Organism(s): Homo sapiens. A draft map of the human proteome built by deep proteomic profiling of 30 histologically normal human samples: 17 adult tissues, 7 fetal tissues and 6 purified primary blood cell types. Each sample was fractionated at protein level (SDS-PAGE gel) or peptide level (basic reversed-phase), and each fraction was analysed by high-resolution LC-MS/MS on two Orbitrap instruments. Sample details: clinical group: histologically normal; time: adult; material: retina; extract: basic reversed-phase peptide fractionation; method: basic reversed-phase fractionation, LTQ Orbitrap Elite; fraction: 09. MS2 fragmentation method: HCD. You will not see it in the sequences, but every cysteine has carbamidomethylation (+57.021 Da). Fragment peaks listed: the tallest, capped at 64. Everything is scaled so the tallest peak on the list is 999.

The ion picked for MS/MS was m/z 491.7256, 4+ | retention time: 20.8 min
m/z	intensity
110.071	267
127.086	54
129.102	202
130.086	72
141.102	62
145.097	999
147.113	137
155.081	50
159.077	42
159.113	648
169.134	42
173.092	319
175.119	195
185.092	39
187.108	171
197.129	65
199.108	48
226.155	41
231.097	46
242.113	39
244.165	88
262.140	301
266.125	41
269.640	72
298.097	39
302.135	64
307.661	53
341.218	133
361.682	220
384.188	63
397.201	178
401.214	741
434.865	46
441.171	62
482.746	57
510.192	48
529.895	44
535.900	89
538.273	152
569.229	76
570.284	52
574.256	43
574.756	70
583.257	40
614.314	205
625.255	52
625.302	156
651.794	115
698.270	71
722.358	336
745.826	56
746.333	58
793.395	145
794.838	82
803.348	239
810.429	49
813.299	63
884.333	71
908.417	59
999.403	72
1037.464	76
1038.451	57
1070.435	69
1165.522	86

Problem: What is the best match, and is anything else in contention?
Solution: {"TASVDSTHQEDAPSHPER": "99%"}

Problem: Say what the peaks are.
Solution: 110.071 -> immonium H | 145.097 -> a(2) | 155.081 -> b(2)-H2O | 159.077 -> internal-AS | 159.113 -> internal-SV-CO | 173.092 -> b(2) | 175.119 -> y(1) | 185.092 -> internal-PS | 187.108 -> internal-SV | 242.113 -> b(3)-H2O | 266.125 -> internal-HQ | 269.640 -> y(4)++ | 302.135 -> internal-SVD | 361.682 -> y(6)++ | 384.188 -> y(3)-NH3 | 397.201 -> y(7)++ | 401.214 -> y(3) | 434.865 -> y(11)+++ | 441.171 -> internal-DSTH | 510.192 -> internal-HQED | 535.900 -> y(14)+++ | 538.273 -> y(4) | 574.256 -> y(10)-H2O++ | 574.756 -> y(10)-NH3++ | 625.302 -> y(5) | 651.794 -> y(11)++ | 722.358 -> y(6) | 793.395 -> y(7) | 794.838 -> y(14)-NH3++ | 803.348 -> y(14)++ | 908.417 -> y(8) | 1037.464 -> y(9) | 1038.451 -> b(10)-H2O | 1165.522 -> y(10)

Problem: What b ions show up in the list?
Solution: b2.

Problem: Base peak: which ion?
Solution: Identity of m/z 145.097: a(2) - the first 2 residues (TA), charge 1+, minus CO.